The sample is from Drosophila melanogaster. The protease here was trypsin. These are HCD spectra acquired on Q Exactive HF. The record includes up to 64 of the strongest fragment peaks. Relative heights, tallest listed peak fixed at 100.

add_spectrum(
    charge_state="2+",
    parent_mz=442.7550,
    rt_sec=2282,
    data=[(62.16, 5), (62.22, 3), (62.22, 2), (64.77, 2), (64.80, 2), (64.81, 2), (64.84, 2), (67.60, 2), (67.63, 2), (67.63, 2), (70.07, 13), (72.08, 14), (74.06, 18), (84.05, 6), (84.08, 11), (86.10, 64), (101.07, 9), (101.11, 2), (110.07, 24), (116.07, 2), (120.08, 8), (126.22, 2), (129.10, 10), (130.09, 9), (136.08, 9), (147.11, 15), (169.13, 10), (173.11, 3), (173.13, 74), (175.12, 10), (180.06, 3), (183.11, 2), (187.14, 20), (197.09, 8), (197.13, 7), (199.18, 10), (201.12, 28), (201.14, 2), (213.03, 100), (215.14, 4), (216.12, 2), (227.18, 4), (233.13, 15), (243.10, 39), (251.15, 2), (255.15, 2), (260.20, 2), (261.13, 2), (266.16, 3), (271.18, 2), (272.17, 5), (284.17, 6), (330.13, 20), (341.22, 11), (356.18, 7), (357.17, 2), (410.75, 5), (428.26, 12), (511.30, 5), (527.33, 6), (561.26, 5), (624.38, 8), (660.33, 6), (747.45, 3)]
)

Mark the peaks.
y1 +K	147.11
y2 +H	284.17
y4 +NL	511.30
y5 +L	624.38
b2 +M[Oxidation]L	261.13
y1-H2O	129.10
y1-NH3	130.09
y2-H2O	266.16
b2-CH4SO	197.13
a2	233.13
prec-CH4SO^2	410.75
int(LLN)	341.22
imm. K-NH3	84.08
imm. L/I	86.10
imm. K	101.11
imm. H	110.07

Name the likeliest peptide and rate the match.
M[Oxidation]LLNLHK
Match confidence: 0.95
Lower-ranked matches: none

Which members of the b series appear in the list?
b2.

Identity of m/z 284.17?
The signal at m/z 284.17 is annotated y2: the last 2 residues (HK), charge 1+.

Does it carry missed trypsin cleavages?
The peptide contains none.